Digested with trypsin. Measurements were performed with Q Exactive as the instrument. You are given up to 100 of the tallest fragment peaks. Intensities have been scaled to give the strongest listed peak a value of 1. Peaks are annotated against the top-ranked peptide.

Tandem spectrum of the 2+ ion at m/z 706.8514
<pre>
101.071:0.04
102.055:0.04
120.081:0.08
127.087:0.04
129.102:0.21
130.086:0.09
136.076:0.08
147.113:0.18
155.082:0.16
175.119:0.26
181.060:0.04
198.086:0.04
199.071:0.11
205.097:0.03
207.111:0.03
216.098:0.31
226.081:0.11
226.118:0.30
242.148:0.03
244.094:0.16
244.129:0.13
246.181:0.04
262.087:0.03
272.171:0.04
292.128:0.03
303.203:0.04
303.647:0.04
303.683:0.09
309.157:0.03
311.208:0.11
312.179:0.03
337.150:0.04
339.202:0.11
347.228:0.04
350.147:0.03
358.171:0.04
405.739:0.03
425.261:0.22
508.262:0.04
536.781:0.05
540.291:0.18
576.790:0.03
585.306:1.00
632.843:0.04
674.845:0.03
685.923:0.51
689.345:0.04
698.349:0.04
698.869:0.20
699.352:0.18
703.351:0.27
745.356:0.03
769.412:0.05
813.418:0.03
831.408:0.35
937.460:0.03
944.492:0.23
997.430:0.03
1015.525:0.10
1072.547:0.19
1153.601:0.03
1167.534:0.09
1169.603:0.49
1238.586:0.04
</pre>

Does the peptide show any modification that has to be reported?
No, none.

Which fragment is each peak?
  175.119 y1
  312.179 y2
  425.261 y3
  540.291 y4
  703.351 y5
  831.408 y6
  944.492 y7
  1015.525 y8
  508.262 y8^2
  1072.547 y9
  536.781 y9^2
  1169.603 y10
  585.306 y10^2
  244.094 b2
  1238.586 b11
  576.790 y10-17^2
  226.081 b2-18
  216.098 a2
  698.349 p-17^2
  127.087 internal PG-28
  155.082 internal PG
  226.118 internal PGA
  242.148 internal LQ
  292.128 internal QY
  339.202 internal PGAL
  101.071 Imm-Q
  102.055 Imm-E
  136.076 Imm-Y

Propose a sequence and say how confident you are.
NEPGALQYDLHR, probability 99%

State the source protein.
Antibiotic biosynthesis monooxygenase (DF015_11795, A0AB74DB13, Burkholderia ubonensis), residues 33 to 44; the same sequence is also encoded elsewhere (other genes: 6).

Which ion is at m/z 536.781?
The m/z 536.781 peak is y9^2, meaning the last 9 residues (GALQYDLHR), charge 2+.

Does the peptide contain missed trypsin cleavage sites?
No missed sites.

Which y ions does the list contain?
y1, y2, y3, y4, y5, y6, y7, y8, y9 and y10.